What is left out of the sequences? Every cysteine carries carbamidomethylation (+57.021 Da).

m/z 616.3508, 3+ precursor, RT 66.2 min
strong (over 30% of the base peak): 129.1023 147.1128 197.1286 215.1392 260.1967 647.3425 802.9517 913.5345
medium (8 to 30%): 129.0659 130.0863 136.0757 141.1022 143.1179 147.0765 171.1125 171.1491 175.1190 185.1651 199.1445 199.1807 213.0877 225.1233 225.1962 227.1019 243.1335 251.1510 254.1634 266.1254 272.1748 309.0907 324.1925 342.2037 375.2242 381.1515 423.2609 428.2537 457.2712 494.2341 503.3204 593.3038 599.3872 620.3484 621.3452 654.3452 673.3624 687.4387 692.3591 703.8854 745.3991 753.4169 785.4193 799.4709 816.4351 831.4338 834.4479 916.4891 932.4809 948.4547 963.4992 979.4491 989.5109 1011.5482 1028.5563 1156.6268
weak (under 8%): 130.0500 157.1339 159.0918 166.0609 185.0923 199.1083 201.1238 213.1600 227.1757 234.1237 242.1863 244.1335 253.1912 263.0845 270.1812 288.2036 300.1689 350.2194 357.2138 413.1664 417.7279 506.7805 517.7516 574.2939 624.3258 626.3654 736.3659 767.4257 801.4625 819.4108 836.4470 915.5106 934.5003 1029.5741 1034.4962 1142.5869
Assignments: 147.1128 (y(1) +K) | 260.1967 (y(2) +I) | 375.2242 (y(3) +D) | 503.3204 (y(4) +K) | 687.4387 (y(6) +AL) | 913.5345 (y(8) +PE) | 457.2712 (y(8)^2) | 1028.5563 (y(9) +D) | 1156.6268 (y(10) +Q) | 647.3425 (y(11)^2 +H) | 703.8854 (y(12)^2 +I) | 753.4169 (y(13)^2 +V) | 802.9517 (y(14)^2 +V) | 243.1335 (b(2) +EI) | 342.2037 (b(3) +V) | 934.5003 (b(8)) | 129.1023 (y(1)-H2O) | 130.0863 (y(1)-NH3) | 242.1863 (y(2)-H2O) | 357.2138 (y(3)-H2O) | 225.1233 (b(2)-H2O) | 324.1925 (b(3)-H2O) | 423.2609 (b(4)-H2O) | 801.4625 (b(7)-H2O) | 916.4891 (b(8)-H2O) | 1142.5869 (b(10)-H2O) | 785.4193 (b(14)-H2O^2) | 215.1392 (a(2)) | 171.1491 (int. VV-CO) | 185.0923 (int. DP-CO) | 185.1651 (int. IV-CO) | 199.1083 (int. PE-CO) | 199.1445 (int. VV) | 213.0877 (int. DP) | 213.1600 (int. IV) | 227.1019 (int. PE) | 251.1510 (int. IH) | 266.1254 (int. HQ) | 350.2194 (int. VIH) | 381.1515 (int. HQD) | 413.1664 (int. DPEA) | 428.2537 (int. ALKD) | 494.2341 (int. IHQD) | 654.3452 (int. PEALKD)
Assignment: EIVVIHQDPEALKDIK (99%)
Mods: none
Formula: C83H139N21O26
Calculated mass: 1846.0200 Da
Mass error: +5.7 ppm
Explained intensity: 58%
Bonds covered: 12 of 15
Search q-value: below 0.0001
From protein: Isoleucine--tRNA ligase, cytoplasmic (IARS1, P41252)
Position in protein: 849-864
Protein's organism: Homo sapiens
Precursor neutral mass: 1846.031 Da
Likely also present: GVLFASGQNLAR, charge 2, m/z 616.84; its peaks: 175.1190 (y(1)) | 270.1812 (b(3)) | 745.3991 (y(7)) | 816.4351 (y(8)) | 963.4992 (y(9))

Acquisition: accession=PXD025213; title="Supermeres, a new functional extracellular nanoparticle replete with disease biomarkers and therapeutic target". The sample was taken from Homo sapiens. Ultracentrifugation and iodixanol gradient isolation, RIPA lysis, SDS-PAGE gel run-in, in-gel trypsin digestion, C18 nanoLC 180 min gradient, Q Exactive Plus data-dependent MS/MS. The protease used was trypsin. The mass spectrometer used was Q Exactive Plus, with HCD as the fragmentation method.